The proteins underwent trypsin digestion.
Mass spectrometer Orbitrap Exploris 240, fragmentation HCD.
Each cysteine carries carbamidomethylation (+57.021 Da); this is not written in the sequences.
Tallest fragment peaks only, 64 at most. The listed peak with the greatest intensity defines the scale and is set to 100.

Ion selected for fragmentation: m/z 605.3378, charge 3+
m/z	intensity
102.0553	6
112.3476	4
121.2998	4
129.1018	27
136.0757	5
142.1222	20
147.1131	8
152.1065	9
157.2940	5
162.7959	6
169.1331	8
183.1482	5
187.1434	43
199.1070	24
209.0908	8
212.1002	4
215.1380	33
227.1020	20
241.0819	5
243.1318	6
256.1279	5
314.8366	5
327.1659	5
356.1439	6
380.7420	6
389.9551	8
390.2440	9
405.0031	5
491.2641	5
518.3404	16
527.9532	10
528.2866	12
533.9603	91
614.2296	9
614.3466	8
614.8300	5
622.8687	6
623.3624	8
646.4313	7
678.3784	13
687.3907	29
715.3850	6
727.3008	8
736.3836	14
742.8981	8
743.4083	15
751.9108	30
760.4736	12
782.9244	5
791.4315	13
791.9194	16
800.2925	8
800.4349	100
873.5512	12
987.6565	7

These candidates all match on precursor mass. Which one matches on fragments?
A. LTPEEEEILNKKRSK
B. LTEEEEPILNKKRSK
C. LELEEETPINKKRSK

Candidate A. b and y ions matched to peaks: 12 for A, 9 for B and 8 for C.

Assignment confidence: 99%
Ions assigned:
- 102.0553: E immonium
- 129.1018: y1-H2O
- 147.1131: y1
- 187.1434: a2
- 199.1070: internal TP
- 209.0908: internal PE-H2O
- 215.1380: b2
- 227.1020: internal PE
- 243.1318: internal EI
- 356.1439: internal PEE
- 380.7420: y6 2+
- 390.2440: y3
- 518.3404: y4
- 533.9603: y13 3+
- 614.2296: internal PEEEE
- 614.3466: y10-NH3 2+
- 622.8687: y10 2+
- 646.4313: y5
- 678.3784: y11-H2O 2+
- 687.3907: y11 2+
- 742.8981: y12-H2O 2+
- 751.9108: y12 2+
- 760.4736: y6
- 791.4315: y13-H2O 2+
- 791.9194: y13-NH3 2+
- 800.4349: y13 2+
- 873.5512: y7